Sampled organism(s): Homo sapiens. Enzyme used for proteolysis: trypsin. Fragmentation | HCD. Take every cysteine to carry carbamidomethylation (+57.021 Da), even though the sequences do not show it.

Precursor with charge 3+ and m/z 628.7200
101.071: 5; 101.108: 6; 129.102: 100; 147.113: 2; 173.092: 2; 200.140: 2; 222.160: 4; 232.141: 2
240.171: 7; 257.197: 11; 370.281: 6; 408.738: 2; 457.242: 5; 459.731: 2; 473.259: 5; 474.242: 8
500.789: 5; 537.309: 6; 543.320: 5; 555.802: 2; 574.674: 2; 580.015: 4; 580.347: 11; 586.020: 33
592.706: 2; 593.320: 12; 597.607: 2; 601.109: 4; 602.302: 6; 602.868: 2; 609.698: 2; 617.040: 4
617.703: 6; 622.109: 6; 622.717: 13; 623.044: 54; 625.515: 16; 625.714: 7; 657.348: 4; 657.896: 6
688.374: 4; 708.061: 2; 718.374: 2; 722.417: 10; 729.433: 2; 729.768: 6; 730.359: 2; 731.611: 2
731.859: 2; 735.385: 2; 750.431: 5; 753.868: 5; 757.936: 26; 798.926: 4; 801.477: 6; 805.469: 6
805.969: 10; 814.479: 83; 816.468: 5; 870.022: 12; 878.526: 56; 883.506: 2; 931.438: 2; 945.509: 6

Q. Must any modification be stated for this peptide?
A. No reportable modification.

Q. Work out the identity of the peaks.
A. y1 +K at 147.113 | y5 at 688.374 | y6 +K at 816.468 | y6++ at 408.738 | y7 +E at 945.509 | y7++ at 473.259 | y8++ +K at 537.309 | y10++ +KI at 657.896 | y11++ +E at 722.417 | y12++ +A at 757.936 | y13++ +I at 814.479 | y13+++ at 543.320 | y14++ +K at 878.526 | y14+++ at 586.020 | b2 +KK at 257.197 | b2++ at 129.102 | b3 +I at 370.281 | y13-H2O++ at 805.469 | y13-NH3++ at 805.969 | b2-NH3 at 240.171 | a1 at 101.108 | precursor-H2O+++ at 622.717 | precursor-NH3+++ at 623.044 | Imm-Q at 101.071

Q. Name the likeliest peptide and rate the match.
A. KKIAEKIKEKERQQK
Confidence: high